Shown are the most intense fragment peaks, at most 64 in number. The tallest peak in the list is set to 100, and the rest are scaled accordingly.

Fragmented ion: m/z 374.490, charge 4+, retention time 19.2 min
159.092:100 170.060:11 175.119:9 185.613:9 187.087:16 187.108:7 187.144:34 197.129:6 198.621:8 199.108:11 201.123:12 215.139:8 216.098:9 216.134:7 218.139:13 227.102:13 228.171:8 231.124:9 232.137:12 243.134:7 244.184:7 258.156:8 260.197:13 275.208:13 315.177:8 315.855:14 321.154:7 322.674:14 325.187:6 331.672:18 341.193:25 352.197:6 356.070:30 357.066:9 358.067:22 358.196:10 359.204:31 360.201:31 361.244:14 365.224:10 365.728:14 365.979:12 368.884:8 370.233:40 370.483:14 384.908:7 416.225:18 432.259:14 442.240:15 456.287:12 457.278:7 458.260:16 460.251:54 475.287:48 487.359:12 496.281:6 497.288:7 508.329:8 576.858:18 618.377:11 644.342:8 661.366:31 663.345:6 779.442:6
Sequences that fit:
1. KTIHAELSKLVKK (highly likely, 90%)
Formula: C68H123N19O18; Intensity explained: 16%; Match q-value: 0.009; Source protein: Peptidyl-prolyl cis-trans isomerase FKBP8 (FKBP8, Q14318); Protein positions: 340-352; Residues the ladder does not order: T2-I3, A5-K9, L10-V11
Assignments: b4-NH3++ 232.137 | y4++ 244.184 | y2 275.208 | prec-NH3++++ 370.233 | prec-NH3++++ M+1 370.483 | y10+++ 384.908 | y12+++ 456.287 | y4 487.359 | b9-NH3++ 496.281 | y9++ 508.329 | y10++ 576.858 | b6-NH3 663.345

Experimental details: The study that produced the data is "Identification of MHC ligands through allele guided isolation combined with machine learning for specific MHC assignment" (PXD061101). Source organism: Homo sapiens. Sample details: strain: LP-1; material: cell line MHC class I immunopeptides; extract: 50% acetonitrile C18 elution. These are peptides measured without any protease digest. Instrument used: Q Exactive. Fragmentation used: HCD.